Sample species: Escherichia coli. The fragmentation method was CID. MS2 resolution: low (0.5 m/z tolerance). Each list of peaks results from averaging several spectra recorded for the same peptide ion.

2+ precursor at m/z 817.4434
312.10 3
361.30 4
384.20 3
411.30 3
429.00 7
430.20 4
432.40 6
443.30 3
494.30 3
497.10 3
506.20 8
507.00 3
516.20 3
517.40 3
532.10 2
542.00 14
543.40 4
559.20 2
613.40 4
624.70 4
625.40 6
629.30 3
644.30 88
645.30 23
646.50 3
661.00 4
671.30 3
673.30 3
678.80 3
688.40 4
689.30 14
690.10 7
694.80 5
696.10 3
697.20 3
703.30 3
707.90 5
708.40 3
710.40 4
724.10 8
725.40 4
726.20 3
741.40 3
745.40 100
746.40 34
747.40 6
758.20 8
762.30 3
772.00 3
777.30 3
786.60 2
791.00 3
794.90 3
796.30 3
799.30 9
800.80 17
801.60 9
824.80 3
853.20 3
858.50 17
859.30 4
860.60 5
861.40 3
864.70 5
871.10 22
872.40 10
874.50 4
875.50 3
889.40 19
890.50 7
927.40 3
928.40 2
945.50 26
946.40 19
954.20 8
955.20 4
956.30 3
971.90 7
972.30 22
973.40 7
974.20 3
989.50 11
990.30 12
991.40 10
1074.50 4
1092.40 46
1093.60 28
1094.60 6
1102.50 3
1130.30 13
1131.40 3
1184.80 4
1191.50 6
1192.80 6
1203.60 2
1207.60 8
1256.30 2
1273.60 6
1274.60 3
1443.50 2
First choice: IDTLVFSITPDASVR [confident, 99%]
Elemental formula: C73H120N18O24; Calculated mass: 1632.8723 Da; Matched intensity: 58%; Bond coverage: 7 of 14; Protein: Dipeptide-binding protein (dppA, P23847); Residues: 239-253; Organism: Escherichia coli; Order not fixed by the main ion series: I1-L4, P10-A12, S13-R15
What each peak is: 312.10: b3-18 | 361.30: y3 | 443.30: b4 | 542.00: b5 | 644.30: y6 | 645.30: y6 13C | 671.30: b6-18 | 689.30: b6 | 745.40: y7 | 746.40: y7 13C | 858.50: y8 | 889.40: b8 | 890.50: b8 13C | 927.40: y9-18 | 945.50: y9 | 946.40: y9 13C | 972.30: b9-18 | 973.40: b9-18 13C | 990.30: b9 | 1074.50: y10-18 | 1092.40: y10 | 1093.60: y10 13C | 1191.50: y11 | 1273.60: b12 | 1274.60: b12 13C